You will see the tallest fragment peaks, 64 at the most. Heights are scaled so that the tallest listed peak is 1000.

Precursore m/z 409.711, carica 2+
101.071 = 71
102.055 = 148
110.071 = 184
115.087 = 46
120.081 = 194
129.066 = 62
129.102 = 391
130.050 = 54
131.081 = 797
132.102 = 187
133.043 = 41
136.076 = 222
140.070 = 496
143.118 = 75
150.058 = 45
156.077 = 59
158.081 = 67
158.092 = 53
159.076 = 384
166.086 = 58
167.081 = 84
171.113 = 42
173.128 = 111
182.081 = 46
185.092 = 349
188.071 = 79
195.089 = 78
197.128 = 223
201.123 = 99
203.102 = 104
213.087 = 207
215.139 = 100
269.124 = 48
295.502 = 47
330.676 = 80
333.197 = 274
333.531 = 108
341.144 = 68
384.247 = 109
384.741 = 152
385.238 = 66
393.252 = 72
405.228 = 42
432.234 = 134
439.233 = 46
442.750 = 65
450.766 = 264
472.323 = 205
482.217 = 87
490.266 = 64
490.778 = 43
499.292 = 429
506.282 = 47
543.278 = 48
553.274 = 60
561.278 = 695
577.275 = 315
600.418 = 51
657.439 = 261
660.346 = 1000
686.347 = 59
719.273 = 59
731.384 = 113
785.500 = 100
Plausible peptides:
1. SAVERAW | 99%
Elemental formula: C36H55N11O11 | Intensity explained: 32% | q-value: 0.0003 | Source protein: Adenosine receptor A1 (ADORA1, P30542) | Location: 150-156 | Observed mass: 817.407 Da | Order taken from the database: R5-W7
Fragment annotation: 102.055 is immonium E; 131.081 is a2; 159.076 is b2; 330.676 is y5++; 432.234 is y3; 561.278 is y4; 660.346 is y5; 731.384 is y6
Probably co-isolated: ETPDQGKARLL, 3+, precursor 409.89. Ions: 132.102 is y1; 472.323 is y4; 600.418 is y5; 657.439 is y6; 785.500 is y7

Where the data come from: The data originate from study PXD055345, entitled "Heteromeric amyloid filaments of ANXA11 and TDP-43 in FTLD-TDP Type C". The sample is from Homo sapiens. Conditions of this sample: material: prefrontal cortex, sarkosyl-insoluble filament extract; clinical group: FTLD-TDP type C; extract: sarkosyl-insoluble, chymotrypsin digest; fraction: 1. Proteins were subjected to digestion with chymotrypsin. The instrument was Q Exactive Plus, and the fragmentation method was HCD.